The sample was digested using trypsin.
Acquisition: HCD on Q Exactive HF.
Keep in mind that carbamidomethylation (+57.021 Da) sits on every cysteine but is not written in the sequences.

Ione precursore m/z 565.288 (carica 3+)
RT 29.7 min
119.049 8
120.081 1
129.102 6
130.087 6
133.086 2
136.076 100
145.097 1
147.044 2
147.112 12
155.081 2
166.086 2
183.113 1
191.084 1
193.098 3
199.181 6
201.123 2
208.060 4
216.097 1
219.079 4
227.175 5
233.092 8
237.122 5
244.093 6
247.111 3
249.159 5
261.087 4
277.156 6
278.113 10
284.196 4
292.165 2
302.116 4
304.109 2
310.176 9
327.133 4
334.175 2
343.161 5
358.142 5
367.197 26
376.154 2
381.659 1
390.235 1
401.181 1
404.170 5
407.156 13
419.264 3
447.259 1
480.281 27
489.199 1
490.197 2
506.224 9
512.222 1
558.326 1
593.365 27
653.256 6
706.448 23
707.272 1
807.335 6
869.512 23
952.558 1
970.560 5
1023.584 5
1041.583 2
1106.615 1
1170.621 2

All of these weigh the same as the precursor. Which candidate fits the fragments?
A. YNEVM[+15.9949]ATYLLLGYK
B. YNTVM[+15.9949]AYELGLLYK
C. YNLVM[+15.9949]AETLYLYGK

A, YNEVM[+15.9949]ATYLLLGYK.

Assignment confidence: firm
Marked peaks:
y1-H2O: 129.102
y1-NH3: 130.087
imm Y: 136.076
y1: 147.112
int(M[+15.9949]A-CO): 191.084
int(LL-CO): 199.181
int(NE-CO): 216.097
int(M[+15.9949]A): 219.079
int(LL): 227.175
int(NE): 244.093
int(VM[+15.9949]): 247.111
int(YL-CO): 249.159
b2-NH3: 261.087
int(YL): 277.156
b2: 278.113
int(LLG): 284.196
y2-H2O: 292.165
y2: 310.176
int(LGY): 334.175
int(NEV): 343.161
int(EVM[+15.9949]-H2O): 358.142
y3: 367.197
int(EVM[+15.9949]): 376.154
b3: 407.156
int(LLGY): 447.259
y4: 480.281
b4-NH3: 489.199
int(NEVM[+15.9949]): 490.197
b4: 506.224
y5: 593.365
b5: 653.256
y6: 706.448
b6-NH3: 707.272
b7-H2O: 807.335
y7: 869.512
y8: 970.560
y9-H2O: 1023.584
y10-H2O: 1170.621